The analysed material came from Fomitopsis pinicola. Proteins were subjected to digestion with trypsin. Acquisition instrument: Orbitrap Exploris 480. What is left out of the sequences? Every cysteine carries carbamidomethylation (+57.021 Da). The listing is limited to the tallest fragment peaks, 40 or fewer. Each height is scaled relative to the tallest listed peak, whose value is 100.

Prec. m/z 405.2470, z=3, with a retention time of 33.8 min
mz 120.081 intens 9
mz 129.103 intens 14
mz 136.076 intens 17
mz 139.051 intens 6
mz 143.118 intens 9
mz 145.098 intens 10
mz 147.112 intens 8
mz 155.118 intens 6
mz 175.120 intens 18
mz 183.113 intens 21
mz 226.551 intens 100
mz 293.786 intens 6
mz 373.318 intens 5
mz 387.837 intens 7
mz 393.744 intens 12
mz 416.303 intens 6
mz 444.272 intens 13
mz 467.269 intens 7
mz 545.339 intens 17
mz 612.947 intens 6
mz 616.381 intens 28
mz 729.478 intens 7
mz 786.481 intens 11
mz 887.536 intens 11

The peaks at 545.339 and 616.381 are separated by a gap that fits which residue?
A residue mass of 71.037, that of alanine (A), matches the observed gap of 71.042.

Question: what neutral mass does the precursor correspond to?
1212.719 Da, obtained as 3 × (m/z − 1.00728).

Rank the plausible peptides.
QVVTGLAELKR
Conf.: firm, 99%

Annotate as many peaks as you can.
y1 175.12; y7²⁺ 393.74; y3 416.30; y8²⁺ 444.27; b5-H2O 467.27; y4 545.34; y5 616.38; y7 786.48; y8 887.54

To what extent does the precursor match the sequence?
Error +0.1 ppm vs. calculated m/z 405.2470.

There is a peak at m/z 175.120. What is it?
m/z 175.120 = y1; the last residue (R), charge 1+.

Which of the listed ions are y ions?
y1, y3, y4, y5, y7 and y8.

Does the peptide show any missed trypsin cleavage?
Number missed: 1, directly after K10.